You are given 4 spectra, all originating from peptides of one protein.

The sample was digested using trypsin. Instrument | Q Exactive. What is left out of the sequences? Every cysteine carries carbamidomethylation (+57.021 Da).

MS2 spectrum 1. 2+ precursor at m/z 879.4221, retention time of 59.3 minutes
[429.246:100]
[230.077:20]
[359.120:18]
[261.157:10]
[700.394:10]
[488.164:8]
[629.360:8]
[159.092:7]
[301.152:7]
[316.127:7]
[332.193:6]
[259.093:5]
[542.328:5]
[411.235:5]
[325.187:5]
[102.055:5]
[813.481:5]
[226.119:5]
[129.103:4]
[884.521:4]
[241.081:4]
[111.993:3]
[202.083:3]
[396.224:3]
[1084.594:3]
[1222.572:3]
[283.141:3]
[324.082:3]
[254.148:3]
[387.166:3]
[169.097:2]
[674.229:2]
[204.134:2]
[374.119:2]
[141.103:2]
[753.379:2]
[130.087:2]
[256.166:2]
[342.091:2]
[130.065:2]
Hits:
1) NDEEWEAALASIPAGGK (very strong, 99%)
Explained peaks:
imm E 102.06
y1-H2O 129.10
y1-NH3 130.09
internal PA-CO 141.10
imm W 159.09
internal PA 169.10
a2 202.08
y2 204.13
internal PAG 226.12
b2 230.08
internal EE-H2O 241.08
internal AAL 256.17
internal EE 259.09
y3 261.16
internal PAGG 283.14
internal EW 316.13
y4 332.19
b3-NH3 342.09
b3 359.12
internal DEE 374.12
internal WEA 387.17
y5 429.25
b4 488.16
y6 542.33
y7 629.36
y8 700.39
y9 813.48
y10 884.52
y12 1084.59

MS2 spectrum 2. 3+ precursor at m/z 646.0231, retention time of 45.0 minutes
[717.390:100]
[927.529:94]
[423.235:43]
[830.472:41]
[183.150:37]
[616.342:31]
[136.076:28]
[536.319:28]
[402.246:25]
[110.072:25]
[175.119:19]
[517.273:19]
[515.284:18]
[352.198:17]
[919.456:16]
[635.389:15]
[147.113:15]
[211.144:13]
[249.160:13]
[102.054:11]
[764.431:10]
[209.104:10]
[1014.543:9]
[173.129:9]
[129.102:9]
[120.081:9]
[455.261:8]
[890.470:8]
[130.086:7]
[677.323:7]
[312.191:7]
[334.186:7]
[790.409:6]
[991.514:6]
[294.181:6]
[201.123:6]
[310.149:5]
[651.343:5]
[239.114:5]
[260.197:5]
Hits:
1) ITHALVESGTPLTVDNLR (very strong, 99%)
Explained peaks:
imm E 102.05
imm H 110.07
internal TV-CO 173.13
y1 175.12
internal PL-CO 183.15
internal TV 201.12
internal HA 209.10
internal PL 211.14
internal TH 239.11
internal TPL-H2O 294.18
internal THA 310.15
internal TPL 312.19
b3-H2O 334.19
b3 352.20
y3 402.25
b4 423.24
y8-H2O^2+ 455.26
y4 517.27
b5 536.32
y5 616.34
b6 635.39
y12^2+ 651.34
y6 717.39
b7 764.43
y7 830.47
b9-H2O 890.47
y8 927.53
b10-H2O 991.51

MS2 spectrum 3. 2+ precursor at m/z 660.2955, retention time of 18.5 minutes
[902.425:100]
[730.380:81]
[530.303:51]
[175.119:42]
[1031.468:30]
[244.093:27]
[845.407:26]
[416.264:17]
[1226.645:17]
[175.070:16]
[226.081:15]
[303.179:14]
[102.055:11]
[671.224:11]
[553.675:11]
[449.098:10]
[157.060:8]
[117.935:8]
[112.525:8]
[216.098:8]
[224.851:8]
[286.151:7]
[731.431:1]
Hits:
1) SSNEGDAENIQR (very strong, 99%)
Explained peaks:
imm E 102.06
b2-H2O 157.06
b2 175.07
y1 175.12
internal NE-CO 216.10
internal NE-H2O 226.08
internal NE 244.09
y2-NH3 286.15
y2 303.18
y3 416.26
y4 530.30
y6 730.38
y7 845.41
y8 902.43
y9 1031.47

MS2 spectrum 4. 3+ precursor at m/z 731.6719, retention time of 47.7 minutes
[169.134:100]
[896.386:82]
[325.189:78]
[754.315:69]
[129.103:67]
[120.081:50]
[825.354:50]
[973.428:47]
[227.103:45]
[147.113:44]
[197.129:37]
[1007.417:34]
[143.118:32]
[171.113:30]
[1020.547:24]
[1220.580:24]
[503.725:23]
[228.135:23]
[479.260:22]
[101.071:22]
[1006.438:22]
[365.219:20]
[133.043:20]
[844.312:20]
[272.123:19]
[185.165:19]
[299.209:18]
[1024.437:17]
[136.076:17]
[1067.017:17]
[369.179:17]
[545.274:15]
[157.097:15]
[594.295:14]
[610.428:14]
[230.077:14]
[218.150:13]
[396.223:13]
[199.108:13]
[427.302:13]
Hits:
1) VAGVDMSSPEPVQAACDNFAK (very strong, 99%)
Explained peaks:
imm Q 101.07
imm F 120.08
y1-H2O 129.10
imm C(cam) 133.04
a2 143.12
y1 147.11
internal GV 157.10
internal PV-CO 169.13
b2 171.11
internal PV 197.13
internal PE-CO 199.11
y2 218.15
internal PE 227.10
b3 228.14
internal DN 230.08
internal GVD 272.12
internal PVQ 325.19
y3 365.22
internal PVQA 396.22
y4 479.26
y9-H2O^2+ 503.73
y5 594.30
y6 754.32
y7 825.35
y8 896.39
b10 973.43
y9-H2O 1006.44
y9-NH3 1007.42
y9 1024.44
y11 1220.58

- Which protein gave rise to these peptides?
  Oligopeptidase F (pepF, S5ZZB5, Treponema pedis).

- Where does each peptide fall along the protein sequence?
  NDEEWEAALASIPAGGK (26-42), SSNEGDAENIQR (88-99), ITHALVESGTPLTVDNLR (478-495), VAGVDMSSPEPVQAACDNFAK (578-598).

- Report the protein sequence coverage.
  A total of 68 of 612 residues (11%).